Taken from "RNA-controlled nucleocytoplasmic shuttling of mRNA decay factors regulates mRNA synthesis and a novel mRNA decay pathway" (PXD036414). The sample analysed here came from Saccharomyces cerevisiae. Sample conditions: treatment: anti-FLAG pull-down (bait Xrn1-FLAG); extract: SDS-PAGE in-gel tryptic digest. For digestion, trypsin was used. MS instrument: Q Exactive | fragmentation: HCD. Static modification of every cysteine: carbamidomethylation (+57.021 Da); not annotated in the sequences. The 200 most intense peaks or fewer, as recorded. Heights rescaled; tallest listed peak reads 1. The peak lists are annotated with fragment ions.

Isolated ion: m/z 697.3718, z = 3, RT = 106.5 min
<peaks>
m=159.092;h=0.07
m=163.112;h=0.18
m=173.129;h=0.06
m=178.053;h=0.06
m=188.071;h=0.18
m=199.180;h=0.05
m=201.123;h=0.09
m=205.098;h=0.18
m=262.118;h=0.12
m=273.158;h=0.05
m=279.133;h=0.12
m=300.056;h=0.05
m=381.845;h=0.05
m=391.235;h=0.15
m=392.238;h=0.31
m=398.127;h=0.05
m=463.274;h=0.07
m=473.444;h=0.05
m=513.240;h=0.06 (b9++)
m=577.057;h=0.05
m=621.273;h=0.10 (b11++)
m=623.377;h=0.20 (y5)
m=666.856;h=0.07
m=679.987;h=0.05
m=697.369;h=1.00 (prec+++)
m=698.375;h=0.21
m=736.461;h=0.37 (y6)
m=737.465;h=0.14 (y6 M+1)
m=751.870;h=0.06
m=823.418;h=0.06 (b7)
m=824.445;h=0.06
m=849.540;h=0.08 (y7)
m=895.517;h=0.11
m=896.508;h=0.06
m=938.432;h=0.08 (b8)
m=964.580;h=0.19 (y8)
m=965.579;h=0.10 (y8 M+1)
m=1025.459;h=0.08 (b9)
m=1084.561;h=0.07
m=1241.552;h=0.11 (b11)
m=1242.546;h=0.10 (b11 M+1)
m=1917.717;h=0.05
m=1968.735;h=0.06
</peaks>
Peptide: FPHVLNDDSTDIISYLIK [90%]
Elemental formula: C96H148N22O30
Explained intensity: 49%
Cleavages seen: 7 of 17
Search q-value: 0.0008
Protein match: Sister chromatid cohesion protein PDS5 (PDS5, Q04264)
Precursor neutral mass: 2089.094 Da